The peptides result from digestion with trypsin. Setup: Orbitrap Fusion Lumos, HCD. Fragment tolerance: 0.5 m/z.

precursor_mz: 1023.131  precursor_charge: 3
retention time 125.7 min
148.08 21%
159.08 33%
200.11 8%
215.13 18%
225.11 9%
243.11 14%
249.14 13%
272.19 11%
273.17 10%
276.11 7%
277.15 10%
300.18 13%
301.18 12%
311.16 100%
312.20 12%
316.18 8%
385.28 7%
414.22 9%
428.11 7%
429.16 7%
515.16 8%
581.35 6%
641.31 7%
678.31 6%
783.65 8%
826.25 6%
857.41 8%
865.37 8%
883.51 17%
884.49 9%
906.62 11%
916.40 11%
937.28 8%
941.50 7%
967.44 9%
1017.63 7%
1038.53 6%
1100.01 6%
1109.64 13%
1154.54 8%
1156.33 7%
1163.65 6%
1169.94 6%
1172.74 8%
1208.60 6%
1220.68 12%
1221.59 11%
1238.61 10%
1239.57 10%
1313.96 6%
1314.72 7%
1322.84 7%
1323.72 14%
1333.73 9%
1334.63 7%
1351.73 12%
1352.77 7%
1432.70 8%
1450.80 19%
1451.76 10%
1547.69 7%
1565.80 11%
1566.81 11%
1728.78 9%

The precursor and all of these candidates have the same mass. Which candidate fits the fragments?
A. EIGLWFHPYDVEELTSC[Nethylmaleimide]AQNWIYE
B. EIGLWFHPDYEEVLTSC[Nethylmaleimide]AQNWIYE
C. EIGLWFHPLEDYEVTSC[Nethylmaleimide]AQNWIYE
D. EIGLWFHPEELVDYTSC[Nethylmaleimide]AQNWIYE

(D)

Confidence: 98%
Peak assignments: 311.16 y(2), 159.08 imm. W, 148.08 y(1), 1450.80 b(12), 215.13 a(2), 883.51 b(7), 243.11 b(2), 1323.72 a(11), 300.18 b(3), 1109.64 b(9), 1351.73 b(11), 1220.68 b(20)-H2O++ or b(10)-H2O, 272.19 a(3), 1565.80 b(13), 1566.81 b(13) isotope, 906.62 b(15)-H2O++ or y(14)-H2O++, 1238.61 b(10) or y(9), 1451.76 b(12) isotope, 884.49 b(7) isotope, 225.11 b(2)-H2O, 1333.73 b(11)-H2O, 1728.78 b(14), 1432.70 b(12)-H2O, 783.65 b(13)++, 1172.74 b(19)++, 1322.84 b(21)++, 1352.77 b(11) isotope, 1334.63 b(11)-H2O isotope, 385.28 a(4), 1163.65 b(19)-H2O++, 581.35 b(5)-H2O